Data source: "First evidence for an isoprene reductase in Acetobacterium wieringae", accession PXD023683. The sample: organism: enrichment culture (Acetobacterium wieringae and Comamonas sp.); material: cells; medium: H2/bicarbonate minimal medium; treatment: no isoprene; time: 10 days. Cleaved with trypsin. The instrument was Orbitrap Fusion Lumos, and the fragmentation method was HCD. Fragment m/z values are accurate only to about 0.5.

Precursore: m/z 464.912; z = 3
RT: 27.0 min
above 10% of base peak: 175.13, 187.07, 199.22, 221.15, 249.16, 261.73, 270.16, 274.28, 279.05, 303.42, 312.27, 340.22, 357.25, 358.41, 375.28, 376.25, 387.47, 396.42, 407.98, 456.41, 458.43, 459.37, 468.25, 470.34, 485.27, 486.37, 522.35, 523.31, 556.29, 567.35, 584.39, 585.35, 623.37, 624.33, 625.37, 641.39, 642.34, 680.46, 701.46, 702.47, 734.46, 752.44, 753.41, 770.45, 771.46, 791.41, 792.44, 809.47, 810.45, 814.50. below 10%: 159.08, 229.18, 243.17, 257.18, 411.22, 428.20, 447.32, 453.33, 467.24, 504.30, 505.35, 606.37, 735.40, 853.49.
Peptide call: KQNGGVGETFTVR
Probability: 0.99
Modifications: none | Elemental formula: C59H97N19O20 | Calculated mass: 1391.7157 Da | Intensity explained: 63% | Cleavages seen: 10 of 12 | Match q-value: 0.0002 | Stretches of unproven order: K1-Q2, N3-G4
Assigned peaks:
175.13  y1 +R
274.28  y2 +V
375.28  y3 +T
522.35  y4 +F
261.73  y4 2+
623.37  y5 +T
752.44  y6 +E
809.47  y7 +G
257.18  b2 +KQ
428.20  b4 +NG
485.27  b5 +G
243.17  b5 2+
584.39  b6 +V
641.39  b7 +G
770.45  b8 +E
357.25  y3-H2O
504.30  y4-H2O
505.35  y4-NH3
606.37  y5-NH3
411.22  b4-NH3
467.24  b5-H2O
468.25  b5-NH3
853.49  b9-H2O
229.18  a2
312.27  y5 2+ or b7-H2O 2+
376.25  y3 isotope
486.37  b5 isotope
523.31  y4 isotope
585.35  b6 isotope
624.33  y5 isotope
642.34  b7 isotope
771.46  b8 isotope
810.45  y7 isotope